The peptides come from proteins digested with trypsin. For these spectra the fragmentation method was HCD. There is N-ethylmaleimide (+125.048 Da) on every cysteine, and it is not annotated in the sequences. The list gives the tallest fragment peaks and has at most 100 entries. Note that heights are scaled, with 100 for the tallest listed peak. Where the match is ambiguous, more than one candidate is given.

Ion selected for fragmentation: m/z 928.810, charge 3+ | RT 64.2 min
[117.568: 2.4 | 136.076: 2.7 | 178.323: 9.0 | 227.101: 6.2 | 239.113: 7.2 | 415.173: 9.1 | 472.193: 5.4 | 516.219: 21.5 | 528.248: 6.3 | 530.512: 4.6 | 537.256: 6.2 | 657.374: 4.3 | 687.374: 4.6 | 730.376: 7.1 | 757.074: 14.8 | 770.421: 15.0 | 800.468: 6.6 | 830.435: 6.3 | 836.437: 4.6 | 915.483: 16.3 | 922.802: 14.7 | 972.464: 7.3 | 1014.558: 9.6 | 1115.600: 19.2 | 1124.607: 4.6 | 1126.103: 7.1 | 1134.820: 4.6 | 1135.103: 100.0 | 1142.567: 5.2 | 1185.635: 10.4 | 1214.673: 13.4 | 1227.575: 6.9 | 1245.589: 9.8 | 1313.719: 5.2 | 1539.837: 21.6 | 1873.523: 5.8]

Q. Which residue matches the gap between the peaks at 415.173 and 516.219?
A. Gap of 101.046 observed, consistent with residue mass 101.048 for threonine (T).

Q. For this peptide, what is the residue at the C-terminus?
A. Lysine (K)

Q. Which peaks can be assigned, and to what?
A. 687.374: y6; 800.468: y7; 915.483: y8; 1014.558: y9; 1115.600: y10; 1214.673: y11; 1313.719: y12; 657.374: y12++; 1539.837: y14; 770.421: y14++; 1135.103: y21++; 1185.635: y22++; 836.437: y23+++; 415.173: b3; 516.219: b4; 972.464: b8; 537.256: b9++; 1245.589: b11; 1126.103: y21-H2O++; 528.248: b9-H2O++; 1227.575: b11-H2O; 922.802: prec-H2O+++; 227.101: int. PE; 239.113: int. HT; 136.076: imm(Y)

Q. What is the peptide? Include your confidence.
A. NYHTPPYVTATPEVVTVDLSAERPK (99%)